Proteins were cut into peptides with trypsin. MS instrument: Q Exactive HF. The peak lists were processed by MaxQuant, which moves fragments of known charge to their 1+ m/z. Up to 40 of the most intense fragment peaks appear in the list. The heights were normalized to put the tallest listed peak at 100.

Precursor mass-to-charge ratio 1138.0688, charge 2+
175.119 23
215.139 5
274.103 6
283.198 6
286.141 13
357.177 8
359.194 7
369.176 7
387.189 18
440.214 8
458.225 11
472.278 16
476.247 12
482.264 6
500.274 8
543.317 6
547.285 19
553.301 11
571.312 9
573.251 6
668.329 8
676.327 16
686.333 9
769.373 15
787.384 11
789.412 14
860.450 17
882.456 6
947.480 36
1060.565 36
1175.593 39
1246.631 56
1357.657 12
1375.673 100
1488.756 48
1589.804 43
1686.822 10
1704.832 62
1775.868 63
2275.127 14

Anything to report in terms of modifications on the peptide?
No, nothing to report.

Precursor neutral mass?
It comes to 2274.123 Da, via (m/z − 1.00728) × 2.

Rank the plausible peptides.
LTDGLADTIEADLSALEASVDR
How sure: 0.99
Next best: none

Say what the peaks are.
{"175.119": "y1+", "215.139": "b2+", "274.103": "internal-TDG", "286.141": "internal-DGL", "357.177": "internal-DGLA", "359.194": "a4+", "369.176": "b4-H2O+", "387.189": "b4+", "472.278": "a5+", "476.247": "y4+", "482.264": "b5-H2O+", "500.274": "b5+", "543.317": "a6+", "547.285": "y5+", "553.301": "b6-H2O+", "571.312": "b6+", "668.329": "b7-H2O+", "676.327": "y6+", "686.333": "b7+", "769.373": "b8-H2O+", "787.384": "b8+", "789.412": "y7+", "860.450": "y8+", "882.456": "b9-H2O+", "947.480": "y9+", "1060.565": "y10+", "1175.593": "y11+", "1246.631": "y12+", "1357.657": "y13-H2O+", "1375.673": "y13+", "1488.756": "y14+", "1589.804": "y15+", "1686.822": "y16-H2O+", "1704.832": "y16+", "1775.868": "y17+", "2275.127": "parent+"}